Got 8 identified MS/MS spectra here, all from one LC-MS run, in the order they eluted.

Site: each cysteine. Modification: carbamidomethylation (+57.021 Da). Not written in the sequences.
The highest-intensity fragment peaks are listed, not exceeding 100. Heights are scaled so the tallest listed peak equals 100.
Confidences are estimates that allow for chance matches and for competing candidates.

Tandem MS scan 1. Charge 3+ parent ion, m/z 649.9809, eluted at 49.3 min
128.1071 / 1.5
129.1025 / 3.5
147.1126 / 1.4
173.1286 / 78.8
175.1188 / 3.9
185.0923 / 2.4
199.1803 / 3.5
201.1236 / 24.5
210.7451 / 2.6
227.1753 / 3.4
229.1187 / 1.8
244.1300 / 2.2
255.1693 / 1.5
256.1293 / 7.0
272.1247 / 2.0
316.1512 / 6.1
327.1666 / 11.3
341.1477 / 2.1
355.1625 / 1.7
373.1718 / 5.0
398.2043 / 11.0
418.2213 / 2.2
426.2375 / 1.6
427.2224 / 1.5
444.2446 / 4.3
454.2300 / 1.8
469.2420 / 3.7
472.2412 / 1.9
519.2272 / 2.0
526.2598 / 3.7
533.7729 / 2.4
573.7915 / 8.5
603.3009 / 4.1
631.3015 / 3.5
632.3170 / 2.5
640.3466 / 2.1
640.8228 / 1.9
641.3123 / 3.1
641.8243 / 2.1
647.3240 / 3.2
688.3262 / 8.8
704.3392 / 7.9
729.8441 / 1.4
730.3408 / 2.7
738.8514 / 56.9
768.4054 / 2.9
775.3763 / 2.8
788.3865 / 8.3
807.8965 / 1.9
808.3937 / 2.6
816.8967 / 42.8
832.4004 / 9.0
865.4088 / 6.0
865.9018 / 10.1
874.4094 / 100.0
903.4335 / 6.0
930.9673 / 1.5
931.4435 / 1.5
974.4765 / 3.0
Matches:
1. SLDGVTNDRTASQGQWGR 99%
Calculated mass: 1946.9195 Da
Interpreted peaks:
173.13: a2+
175.12: y1+
201.12: b2+
229.12: internal-LD
272.12: internal-DGV
316.15: b3+
355.16: b4-H2O+
373.17: b4+
418.22: y3+
444.24: a5+
454.23: b5-H2O+
472.24: b5+
573.79: y10++
603.30: y5+
631.30: y11++
688.33: y12++
729.84: y13-H2O++
730.34: y13-NH3++
738.85: y13++
788.39: y14++
807.90: y15-H2O++
808.39: y15-H2O++ isotope
816.90: y15++
865.41: y16-H2O++
865.90: y16-NH3++
874.41: y16++

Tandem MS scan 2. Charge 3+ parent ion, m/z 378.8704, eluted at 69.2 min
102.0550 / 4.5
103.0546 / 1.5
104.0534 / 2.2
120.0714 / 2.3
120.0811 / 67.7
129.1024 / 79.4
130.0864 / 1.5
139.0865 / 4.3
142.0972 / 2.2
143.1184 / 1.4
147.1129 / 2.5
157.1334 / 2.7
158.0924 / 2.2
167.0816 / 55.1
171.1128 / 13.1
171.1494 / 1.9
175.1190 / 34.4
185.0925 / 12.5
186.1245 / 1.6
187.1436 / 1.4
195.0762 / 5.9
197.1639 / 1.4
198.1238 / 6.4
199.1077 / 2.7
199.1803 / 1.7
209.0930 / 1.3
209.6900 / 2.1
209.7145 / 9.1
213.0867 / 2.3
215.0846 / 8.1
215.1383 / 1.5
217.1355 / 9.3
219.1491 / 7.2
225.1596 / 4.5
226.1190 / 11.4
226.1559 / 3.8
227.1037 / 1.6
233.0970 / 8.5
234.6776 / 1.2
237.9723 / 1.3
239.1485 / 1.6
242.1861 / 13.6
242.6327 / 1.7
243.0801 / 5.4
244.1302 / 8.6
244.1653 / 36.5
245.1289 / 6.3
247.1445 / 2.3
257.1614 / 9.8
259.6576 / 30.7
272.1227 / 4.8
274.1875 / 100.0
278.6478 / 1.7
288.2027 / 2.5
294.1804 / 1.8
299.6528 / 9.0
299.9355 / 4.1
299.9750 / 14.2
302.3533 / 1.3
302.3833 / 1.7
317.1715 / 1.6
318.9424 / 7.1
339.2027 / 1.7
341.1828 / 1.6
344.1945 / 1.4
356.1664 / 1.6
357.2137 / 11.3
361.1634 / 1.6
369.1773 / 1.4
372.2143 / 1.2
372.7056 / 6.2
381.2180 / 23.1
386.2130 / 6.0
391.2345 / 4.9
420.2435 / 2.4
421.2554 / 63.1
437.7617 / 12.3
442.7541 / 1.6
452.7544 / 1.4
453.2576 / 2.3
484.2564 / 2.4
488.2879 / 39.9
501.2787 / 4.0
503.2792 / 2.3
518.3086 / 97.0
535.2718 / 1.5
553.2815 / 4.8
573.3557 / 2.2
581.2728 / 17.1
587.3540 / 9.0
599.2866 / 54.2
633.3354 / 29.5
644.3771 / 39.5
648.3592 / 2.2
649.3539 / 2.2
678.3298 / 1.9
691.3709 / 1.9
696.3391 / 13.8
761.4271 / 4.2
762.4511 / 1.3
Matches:
1. EMLKDPFVR 99%
Calculated mass: 1133.5903 Da
Interpreted peaks:
102.06: a1+
104.05: M immonium
120.08: F immonium
158.09: y1-NH3+
175.12: y1+
185.09: internal-DP-CO
213.09: internal-DP
217.14: internal-PF-CO
219.15: internal-FV-CO
233.10: a2+
242.19: internal-LK
242.63: b4-H2O++
243.08: b2-H2O+
244.13: internal-KD
245.13: internal-PF
247.14: internal-FV
257.16: y2-NH3+
259.66: y4++
274.19: y2+
317.17: y5++
341.18: internal-KDP
344.19: internal-PFV
356.17: b3-H2O+
357.21: internal-LKD
372.21: y6-H2O++
372.71: y6-NH3++
381.22: y6++
421.26: y3+
437.76: y7++
484.26: b4-H2O+
501.28: y4-NH3+
503.28: y8++
518.31: y4+
599.29: b5-H2O+
633.34: y5+
696.34: b6-H2O+
761.43: y6+

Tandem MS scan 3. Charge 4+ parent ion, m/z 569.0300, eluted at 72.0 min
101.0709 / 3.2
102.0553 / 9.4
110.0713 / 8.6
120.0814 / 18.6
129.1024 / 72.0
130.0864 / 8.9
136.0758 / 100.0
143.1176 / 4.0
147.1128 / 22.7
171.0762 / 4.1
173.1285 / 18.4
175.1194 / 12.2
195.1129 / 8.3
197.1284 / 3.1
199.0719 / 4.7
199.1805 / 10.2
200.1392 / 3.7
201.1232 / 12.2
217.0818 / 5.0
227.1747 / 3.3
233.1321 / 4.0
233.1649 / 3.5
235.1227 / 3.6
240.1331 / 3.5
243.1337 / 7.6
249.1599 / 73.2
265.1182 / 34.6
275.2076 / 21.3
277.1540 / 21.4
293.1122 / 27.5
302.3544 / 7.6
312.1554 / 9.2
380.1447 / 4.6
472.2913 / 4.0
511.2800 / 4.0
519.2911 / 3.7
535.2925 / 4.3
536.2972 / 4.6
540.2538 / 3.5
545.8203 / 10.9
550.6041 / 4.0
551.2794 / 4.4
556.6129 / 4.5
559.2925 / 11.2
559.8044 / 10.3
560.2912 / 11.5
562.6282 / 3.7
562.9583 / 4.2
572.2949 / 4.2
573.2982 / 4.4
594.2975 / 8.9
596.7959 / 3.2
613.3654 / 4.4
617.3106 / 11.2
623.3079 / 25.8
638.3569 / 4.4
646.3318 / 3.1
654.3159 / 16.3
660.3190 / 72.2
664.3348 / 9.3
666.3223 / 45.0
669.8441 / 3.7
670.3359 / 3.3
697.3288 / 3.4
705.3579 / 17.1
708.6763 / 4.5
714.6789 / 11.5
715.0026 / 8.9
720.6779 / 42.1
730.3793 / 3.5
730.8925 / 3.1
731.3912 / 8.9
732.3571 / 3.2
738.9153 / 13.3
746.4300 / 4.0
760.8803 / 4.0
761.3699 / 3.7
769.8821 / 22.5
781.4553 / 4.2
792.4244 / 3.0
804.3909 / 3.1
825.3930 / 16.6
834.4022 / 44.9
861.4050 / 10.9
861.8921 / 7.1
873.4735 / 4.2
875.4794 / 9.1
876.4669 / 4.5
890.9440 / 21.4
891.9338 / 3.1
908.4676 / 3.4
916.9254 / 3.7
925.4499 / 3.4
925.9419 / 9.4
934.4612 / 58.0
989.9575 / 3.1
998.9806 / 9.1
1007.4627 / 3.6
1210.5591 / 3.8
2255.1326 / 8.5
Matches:
1. IYESIEEAKSEAMKEMEKK 99%
Calculated mass: 2272.0967 Da
Interpreted peaks:
102.06: E immonium
129.10: y1-H2O+
130.09: y1-NH3+
136.08: Y immonium
147.11: y1+
173.13: internal-SI-CO
199.07: internal-ES-H2O
200.14: internal-AK
201.12: internal-SI
217.08: internal-ES
243.13: internal-IE
249.16: a2+
265.12: internal-YE-CO
275.21: y2+
277.15: b2+
293.11: internal-YE
380.14: internal-YES
535.29: y4+
594.30: y15+++
623.31: y16+++
664.33: y5+
666.32: y17+++
669.84: y11++
705.36: y12++
720.68: y18+++
760.88: y13-H2O++
761.37: y13-NH3++
769.88: y13++
792.42: y6+
825.39: y14-H2O++
834.40: y14++
861.41: b15-NH3++
890.94: y15++
925.45: y16-H2O++
925.94: y16-NH3++
934.46: y16++
998.98: y17++

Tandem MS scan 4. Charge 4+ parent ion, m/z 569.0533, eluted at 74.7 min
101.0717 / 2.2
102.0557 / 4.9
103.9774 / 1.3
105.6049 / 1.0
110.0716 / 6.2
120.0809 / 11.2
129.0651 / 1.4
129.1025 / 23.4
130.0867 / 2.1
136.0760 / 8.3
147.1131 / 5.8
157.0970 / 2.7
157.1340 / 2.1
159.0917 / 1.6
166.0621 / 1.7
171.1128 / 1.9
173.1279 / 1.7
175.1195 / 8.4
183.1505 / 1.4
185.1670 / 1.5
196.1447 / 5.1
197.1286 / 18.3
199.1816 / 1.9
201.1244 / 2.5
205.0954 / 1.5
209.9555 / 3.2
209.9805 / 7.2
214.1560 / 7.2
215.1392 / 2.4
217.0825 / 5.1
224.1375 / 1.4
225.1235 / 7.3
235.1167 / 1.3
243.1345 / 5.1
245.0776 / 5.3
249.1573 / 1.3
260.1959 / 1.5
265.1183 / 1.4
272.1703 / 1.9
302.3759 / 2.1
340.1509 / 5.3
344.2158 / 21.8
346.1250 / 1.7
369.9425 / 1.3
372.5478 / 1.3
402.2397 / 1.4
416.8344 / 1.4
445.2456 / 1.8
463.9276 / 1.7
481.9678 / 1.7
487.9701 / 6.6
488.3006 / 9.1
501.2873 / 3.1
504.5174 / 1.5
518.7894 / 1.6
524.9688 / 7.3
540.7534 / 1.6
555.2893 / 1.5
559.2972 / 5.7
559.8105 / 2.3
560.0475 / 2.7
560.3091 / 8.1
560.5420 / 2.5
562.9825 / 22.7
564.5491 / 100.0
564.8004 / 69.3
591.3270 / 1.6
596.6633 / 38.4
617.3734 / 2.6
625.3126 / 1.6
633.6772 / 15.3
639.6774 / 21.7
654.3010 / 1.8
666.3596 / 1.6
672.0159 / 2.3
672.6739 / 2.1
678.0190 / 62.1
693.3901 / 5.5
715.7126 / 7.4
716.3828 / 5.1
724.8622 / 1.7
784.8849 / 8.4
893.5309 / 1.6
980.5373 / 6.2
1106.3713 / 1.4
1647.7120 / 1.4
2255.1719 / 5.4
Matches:
1. QLDETNALLRTESDTAARLR 99%
Calculated mass: 2272.1771 Da
Interpreted peaks:
101.07: a1+
102.06: E immonium
175.12: y1+
214.16: a2+
217.08: internal-ES
224.14: b2-H2O+
225.12: b2-NH3+
245.08: internal-DE
340.15: b3-NH3+
344.22: y6++
346.13: internal-DET
445.25: y8++
501.29: y13+++
524.97: y14+++
562.98: y15+++
564.55: p-H2O++++
564.80: p-NH3++++
596.66: y16+++
639.68: y17+++
678.02: y18+++
715.71: y19+++
784.88: b14-H2O++

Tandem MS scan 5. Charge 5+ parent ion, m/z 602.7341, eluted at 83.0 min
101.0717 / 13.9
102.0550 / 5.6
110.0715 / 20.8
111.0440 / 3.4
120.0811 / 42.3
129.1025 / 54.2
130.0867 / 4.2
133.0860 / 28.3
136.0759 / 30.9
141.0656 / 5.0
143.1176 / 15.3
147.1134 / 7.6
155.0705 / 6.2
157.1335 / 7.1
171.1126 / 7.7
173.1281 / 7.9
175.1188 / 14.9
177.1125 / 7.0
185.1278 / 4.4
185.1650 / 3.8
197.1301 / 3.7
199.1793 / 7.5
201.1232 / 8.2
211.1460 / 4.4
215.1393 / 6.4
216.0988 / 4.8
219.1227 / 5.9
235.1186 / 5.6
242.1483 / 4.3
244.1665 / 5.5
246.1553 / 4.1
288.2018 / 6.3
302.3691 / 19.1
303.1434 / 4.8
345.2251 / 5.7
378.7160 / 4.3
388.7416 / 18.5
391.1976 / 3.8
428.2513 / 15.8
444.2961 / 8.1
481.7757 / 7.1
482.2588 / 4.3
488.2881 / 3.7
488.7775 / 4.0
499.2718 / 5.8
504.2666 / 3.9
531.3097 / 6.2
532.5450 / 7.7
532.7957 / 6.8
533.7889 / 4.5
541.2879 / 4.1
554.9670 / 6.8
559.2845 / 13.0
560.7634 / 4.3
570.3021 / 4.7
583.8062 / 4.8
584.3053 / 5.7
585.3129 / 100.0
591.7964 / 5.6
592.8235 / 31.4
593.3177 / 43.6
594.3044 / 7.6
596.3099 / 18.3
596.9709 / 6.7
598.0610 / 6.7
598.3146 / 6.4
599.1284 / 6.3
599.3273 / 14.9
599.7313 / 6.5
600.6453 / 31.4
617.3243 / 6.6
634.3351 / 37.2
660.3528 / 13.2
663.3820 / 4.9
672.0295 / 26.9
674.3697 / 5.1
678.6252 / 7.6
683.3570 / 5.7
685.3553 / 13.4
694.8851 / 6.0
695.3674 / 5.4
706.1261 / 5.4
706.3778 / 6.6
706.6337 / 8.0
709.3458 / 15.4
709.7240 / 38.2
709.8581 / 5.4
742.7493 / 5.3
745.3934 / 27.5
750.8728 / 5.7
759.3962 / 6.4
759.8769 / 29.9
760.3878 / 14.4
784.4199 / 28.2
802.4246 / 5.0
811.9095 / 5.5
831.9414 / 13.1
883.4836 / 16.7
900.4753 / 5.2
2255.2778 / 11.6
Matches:
1. GLQKEEVVLLTHGDSVDKVADGFKVVAR 99%
Calculated mass: 3008.6295 Da
Interpreted peaks:
101.07: Q immonium
102.06: E immonium
110.07: H immonium
120.08: F immonium
143.12: a2+
171.11: b2+
175.12: y1+
246.16: y2+
345.23: y3+
388.74: y7++
444.30: y4+
481.78: y9++
531.31: y10++
554.97: y16+++
599.13: p-H2O^5
599.33: p-NH3^5
600.65: y17+++
634.34: y18+++
672.03: y19+++
685.36: b6+
709.72: y20+++
742.75: y21+++
745.39: b21+++
784.42: b7+
831.94: y16++
883.48: b8+
900.48: y17++

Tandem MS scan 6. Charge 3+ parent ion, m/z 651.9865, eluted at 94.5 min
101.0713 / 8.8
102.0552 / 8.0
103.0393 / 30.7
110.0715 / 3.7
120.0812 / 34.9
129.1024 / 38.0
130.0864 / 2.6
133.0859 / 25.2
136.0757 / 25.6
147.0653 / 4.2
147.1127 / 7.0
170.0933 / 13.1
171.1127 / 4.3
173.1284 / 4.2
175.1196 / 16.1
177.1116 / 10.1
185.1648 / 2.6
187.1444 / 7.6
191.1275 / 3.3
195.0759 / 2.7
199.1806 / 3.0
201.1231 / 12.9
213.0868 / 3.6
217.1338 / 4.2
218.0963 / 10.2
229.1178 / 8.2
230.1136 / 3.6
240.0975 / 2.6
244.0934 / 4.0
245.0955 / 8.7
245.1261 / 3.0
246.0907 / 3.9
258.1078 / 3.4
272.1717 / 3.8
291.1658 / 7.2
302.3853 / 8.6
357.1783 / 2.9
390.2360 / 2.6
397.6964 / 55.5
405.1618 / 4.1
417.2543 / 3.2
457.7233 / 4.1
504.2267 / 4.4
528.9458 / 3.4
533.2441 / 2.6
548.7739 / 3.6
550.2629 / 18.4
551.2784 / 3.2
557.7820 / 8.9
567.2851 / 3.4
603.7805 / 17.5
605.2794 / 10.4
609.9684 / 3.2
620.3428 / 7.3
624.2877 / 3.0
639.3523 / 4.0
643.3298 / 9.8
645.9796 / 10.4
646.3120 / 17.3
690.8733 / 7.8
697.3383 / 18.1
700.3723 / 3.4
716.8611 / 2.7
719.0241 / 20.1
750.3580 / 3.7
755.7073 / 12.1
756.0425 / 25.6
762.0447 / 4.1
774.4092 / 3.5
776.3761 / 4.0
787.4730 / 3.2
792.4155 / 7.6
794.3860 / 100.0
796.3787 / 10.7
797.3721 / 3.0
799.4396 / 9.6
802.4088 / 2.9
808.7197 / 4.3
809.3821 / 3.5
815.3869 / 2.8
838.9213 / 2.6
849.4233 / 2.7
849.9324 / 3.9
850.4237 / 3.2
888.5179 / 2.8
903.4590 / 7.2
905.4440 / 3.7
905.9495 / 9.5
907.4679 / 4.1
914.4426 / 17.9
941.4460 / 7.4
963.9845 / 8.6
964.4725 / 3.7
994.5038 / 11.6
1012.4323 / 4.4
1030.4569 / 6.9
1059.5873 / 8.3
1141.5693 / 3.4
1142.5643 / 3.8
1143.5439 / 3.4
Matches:
1. QETYKYFSLPFCVGSK 99%
Calculated mass: 1952.9342 Da
Interpreted peaks:
101.07: a1+
102.06: E immonium
120.08: F immonium
129.10: y1-H2O+
130.09: y1-NH3+
136.08: Y immonium
147.11: y1+
230.11: a2+
240.10: b2-H2O+
258.11: b2+
291.17: y3+
390.24: y4+
397.70: y7++
405.16: internal-PFC
504.23: internal-PFCV
550.26: y5+
645.98: p-H2O+++
646.31: p-NH3+++
697.34: y6+
716.86: y12++
776.38: y7-H2O+
794.39: y7+
907.47: y8+
994.50: y9+
1030.46: b8-NH3+
1141.57: y10+
1142.56: y10+ isotope
1143.54: b9-NH3+

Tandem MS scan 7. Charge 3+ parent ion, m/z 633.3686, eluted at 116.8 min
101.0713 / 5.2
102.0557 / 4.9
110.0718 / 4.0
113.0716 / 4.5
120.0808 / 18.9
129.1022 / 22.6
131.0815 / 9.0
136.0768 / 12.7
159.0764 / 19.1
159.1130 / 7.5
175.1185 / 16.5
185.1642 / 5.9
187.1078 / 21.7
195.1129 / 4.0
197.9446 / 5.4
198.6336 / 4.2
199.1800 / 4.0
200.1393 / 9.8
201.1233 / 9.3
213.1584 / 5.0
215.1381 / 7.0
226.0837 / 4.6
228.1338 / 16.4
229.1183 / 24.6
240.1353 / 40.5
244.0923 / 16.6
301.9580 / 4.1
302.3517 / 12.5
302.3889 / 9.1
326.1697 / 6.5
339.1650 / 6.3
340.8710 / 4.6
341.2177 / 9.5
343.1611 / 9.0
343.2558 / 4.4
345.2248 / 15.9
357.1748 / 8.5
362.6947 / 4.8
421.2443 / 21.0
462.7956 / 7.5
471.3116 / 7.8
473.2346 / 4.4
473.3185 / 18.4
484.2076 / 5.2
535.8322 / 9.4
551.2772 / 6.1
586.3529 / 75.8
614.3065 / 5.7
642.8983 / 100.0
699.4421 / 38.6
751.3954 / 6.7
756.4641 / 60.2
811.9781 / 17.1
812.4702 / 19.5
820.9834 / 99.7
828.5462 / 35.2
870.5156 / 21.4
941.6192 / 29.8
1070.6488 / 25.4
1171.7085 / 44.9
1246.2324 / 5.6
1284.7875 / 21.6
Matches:
1. ASVENLLTEIEILKGIR 99%
Calculated mass: 1897.0884 Da
Interpreted peaks:
102.06: E immonium
131.08: a2+
159.08: b2+
159.11: internal-SV-CO
175.12: y1+
187.11: internal-SV
200.14: internal-NL-CO
201.12: internal-VE-CO
215.14: internal-LT
226.08: internal-EN-H2O
228.13: internal-NL
229.12: internal-VE
240.14: b3-H2O+
244.09: internal-EN
339.17: internal-ENL-H2O
341.22: internal-NLL
343.16: internal-VEN
345.22: y3+
357.17: internal-ENL
462.80: y8-NH3++
471.31: y8++
473.32: y4+
484.21: b5-NH3+
535.83: y9++
586.35: y10++
614.31: b6+
642.90: y11++
699.44: y12++
756.46: y13++
811.98: y14-H2O++
812.47: y14-NH3++
820.98: y14++
870.52: y15++
941.62: y8+
1070.65: y9+
1171.71: y10+
1284.79: y11+

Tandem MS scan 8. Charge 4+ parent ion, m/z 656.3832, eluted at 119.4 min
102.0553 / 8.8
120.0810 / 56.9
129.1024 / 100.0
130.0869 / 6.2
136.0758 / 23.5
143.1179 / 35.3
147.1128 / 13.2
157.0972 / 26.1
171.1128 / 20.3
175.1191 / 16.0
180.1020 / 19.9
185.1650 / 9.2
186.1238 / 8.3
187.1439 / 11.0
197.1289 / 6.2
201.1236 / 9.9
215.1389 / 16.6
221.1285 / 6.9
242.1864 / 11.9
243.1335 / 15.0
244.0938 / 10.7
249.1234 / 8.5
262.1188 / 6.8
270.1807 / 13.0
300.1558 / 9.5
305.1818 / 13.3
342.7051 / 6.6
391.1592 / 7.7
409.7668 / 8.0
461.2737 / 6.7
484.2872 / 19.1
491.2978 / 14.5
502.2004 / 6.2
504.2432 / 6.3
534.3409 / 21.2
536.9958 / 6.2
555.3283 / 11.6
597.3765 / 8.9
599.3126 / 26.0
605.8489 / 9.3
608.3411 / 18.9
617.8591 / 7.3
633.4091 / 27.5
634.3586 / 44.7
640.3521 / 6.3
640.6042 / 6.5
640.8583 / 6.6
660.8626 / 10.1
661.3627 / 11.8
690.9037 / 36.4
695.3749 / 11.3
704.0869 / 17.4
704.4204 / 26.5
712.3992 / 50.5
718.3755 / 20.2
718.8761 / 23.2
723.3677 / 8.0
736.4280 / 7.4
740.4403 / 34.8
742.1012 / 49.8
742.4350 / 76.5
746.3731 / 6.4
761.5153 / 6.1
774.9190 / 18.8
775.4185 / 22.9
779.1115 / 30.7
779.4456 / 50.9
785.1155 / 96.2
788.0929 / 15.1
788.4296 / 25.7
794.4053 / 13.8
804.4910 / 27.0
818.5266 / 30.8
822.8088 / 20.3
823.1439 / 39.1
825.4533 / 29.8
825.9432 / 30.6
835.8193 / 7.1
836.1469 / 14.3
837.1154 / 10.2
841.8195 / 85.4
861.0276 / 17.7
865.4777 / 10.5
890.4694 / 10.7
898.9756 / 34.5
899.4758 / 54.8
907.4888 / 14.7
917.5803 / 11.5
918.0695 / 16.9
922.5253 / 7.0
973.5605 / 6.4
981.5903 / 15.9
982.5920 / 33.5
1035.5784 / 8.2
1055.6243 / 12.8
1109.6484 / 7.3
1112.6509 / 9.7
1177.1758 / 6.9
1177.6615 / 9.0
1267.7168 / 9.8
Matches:
1. VGIENFELLKVLGTGAYGKVFLVR 99%
Calculated mass: 2621.4945 Da
Interpreted peaks:
102.06: E immonium
120.08: F immonium
129.10: a2+
136.08: Y immonium
143.12: internal-GI-CO
157.10: b2+
171.11: internal-GI
175.12: y1+
186.12: internal-GK
215.14: internal-IE-CO
242.19: a3+
243.13: internal-IE
244.09: internal-EN
262.12: internal-NF
270.18: b3+
300.16: internal-GIE
391.16: internal-ENF
409.77: y7++
491.30: y8++
504.24: internal-IENF
534.34: y4+
555.33: y10++
605.85: y11++
633.41: y5+
634.36: y12++
690.90: y13++
704.09: y19+++
704.42: y19+++ isotope
740.44: y14++
742.10: y20+++
742.44: y20+++ isotope
785.12: y21+++
804.49: y15++
818.53: y7+
822.81: y22+++
823.14: y22+++ isotope
841.82: y23+++
861.03: y16++
981.59: y8+
1055.62: y19++
1109.65: y10+
1112.65: y20++
1177.18: y21++
1267.72: y12+

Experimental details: Species: Homo sapiens. The study examines how HER2-positive BT-474 breast cancer cells respond to the kinase inhibitor lapatinib and how kinome reprogramming and signalling rewiring arise in an established lapatinib-resistant cell line model. Proteome, kinome and phosphoproteome were profiled by mass spectrometry in three biological replicates. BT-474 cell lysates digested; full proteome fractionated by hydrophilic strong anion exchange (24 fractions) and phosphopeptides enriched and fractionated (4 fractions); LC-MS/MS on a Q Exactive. Sample conditions: material: cultured breast cancer cells; fraction: 01. Enzyme: trypsin. Note that fragmentation was by HCD.